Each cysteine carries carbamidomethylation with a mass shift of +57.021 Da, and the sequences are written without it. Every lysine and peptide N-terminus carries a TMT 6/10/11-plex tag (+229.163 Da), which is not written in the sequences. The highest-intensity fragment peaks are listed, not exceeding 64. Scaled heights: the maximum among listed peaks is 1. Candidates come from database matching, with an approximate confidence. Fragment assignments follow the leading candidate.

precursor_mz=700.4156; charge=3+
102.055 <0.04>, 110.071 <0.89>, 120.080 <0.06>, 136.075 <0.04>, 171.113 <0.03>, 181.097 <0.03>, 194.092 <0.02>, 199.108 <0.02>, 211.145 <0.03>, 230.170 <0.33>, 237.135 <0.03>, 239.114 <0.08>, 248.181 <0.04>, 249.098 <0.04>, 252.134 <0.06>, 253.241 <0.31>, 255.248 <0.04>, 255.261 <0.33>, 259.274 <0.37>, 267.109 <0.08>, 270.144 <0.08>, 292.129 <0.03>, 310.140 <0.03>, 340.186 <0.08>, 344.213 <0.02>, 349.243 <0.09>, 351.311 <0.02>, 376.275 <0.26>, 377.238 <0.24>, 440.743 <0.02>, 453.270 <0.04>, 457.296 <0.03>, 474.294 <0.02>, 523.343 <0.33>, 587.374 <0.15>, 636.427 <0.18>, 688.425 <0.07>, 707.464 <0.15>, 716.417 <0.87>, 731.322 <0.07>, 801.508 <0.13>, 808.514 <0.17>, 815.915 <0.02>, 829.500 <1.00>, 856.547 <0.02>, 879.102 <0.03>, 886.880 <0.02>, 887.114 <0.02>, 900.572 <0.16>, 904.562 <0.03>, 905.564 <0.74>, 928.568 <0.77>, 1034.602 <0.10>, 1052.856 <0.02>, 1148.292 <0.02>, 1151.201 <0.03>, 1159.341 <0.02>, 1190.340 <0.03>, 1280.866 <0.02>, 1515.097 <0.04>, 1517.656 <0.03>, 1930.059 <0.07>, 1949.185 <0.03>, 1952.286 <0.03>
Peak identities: 376.275 = y1 +K | 523.343 = y2 +F | 636.427 = y3 +I | 707.464 = y4 +A | 808.514 = y5 +T | 905.564 = y6 +P | 1034.602 = y7 +E | 377.238 = b1 +F | 474.294 = b2 +P | 587.374 = b3 +L | 716.417 = b4 +E | 829.500 = b5 +L | 928.568 = b6 +V | 349.243 = a1 | 688.425 = a4 | 801.508 = a5 | 900.572 = a6 | 171.113 = int(PT-CO) | 181.097 = int(PT-H2O) | 199.108 = int(PT) | 211.145 = int(PL) | 237.135 = int(VH) | 239.114 = int(HE-CO) | 249.098 = int(HE-H2O) | 252.134 = int(PTA-H2O) | 267.109 = int(HE) | 270.144 = int(PTA) | 340.186 = int(PLE) | 453.270 = int(PLEL) | 102.055 = E immonium | 110.071 = H immonium | 120.080 = F immonium | 230.170 = intact tag
Assignment: FPLELVHEPTAIFK
Certainty: 99%
Modified residues: only the fixed ones | Monoisotopic mass: 2098.2232 Da | Intensity explained: 80% | Backbone bonds with an ion: 13 of 13 | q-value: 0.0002 | Organism: Mytilus galloprovincialis | Residues the ladder does not order: none

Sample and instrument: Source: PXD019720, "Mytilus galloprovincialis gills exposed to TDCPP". The sample is from Mytilus galloprovincialis. enzyme=trypsin. Instrument | LTQ Orbitrap Elite.